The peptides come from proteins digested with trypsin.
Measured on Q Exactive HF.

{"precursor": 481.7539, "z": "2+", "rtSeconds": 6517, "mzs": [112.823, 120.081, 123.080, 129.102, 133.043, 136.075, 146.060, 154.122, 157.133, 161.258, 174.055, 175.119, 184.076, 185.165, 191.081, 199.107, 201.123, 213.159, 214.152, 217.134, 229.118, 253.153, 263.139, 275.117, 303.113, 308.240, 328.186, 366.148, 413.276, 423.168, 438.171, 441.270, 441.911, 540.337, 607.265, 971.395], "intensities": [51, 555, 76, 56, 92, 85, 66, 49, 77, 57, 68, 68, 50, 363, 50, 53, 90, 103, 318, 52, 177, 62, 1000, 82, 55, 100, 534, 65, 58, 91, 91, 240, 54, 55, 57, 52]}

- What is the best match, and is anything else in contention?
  {"VIDLVC(cam)PF": 0.98}

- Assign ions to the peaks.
  y(2) 263.139, immonium F 120.081, b(3) 328.186, a(2) 185.165, b(4) 441.270, int(ID) 229.118, b(2) 213.159, immonium C(cam) 133.043, y(3) 423.168, int(ID-CO) 201.123, a(4) 413.276, b(5) 540.337

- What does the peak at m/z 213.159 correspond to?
  The annotation at m/z 213.159 is b(2), which stands for the first 2 residues (VI), charge 1+.